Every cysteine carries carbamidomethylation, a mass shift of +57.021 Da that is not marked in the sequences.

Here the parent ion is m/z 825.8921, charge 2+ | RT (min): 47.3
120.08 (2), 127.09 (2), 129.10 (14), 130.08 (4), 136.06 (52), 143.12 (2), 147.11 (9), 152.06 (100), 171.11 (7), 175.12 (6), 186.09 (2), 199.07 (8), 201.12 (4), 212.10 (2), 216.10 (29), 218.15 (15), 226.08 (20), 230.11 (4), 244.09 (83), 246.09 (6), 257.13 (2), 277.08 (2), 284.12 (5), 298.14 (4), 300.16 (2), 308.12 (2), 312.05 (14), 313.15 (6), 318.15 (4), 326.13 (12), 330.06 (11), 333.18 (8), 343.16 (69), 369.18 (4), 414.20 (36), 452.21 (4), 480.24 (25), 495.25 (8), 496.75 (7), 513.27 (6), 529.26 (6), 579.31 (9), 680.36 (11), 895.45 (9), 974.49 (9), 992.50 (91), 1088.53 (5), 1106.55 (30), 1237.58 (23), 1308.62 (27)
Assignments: none
Match: none found
Observed mass: 1649.770 Da

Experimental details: Organism: Homo sapiens. Sample details: material: cancer cell line. enzyme=trypsin. The measurements were made on Q Exactive Plus.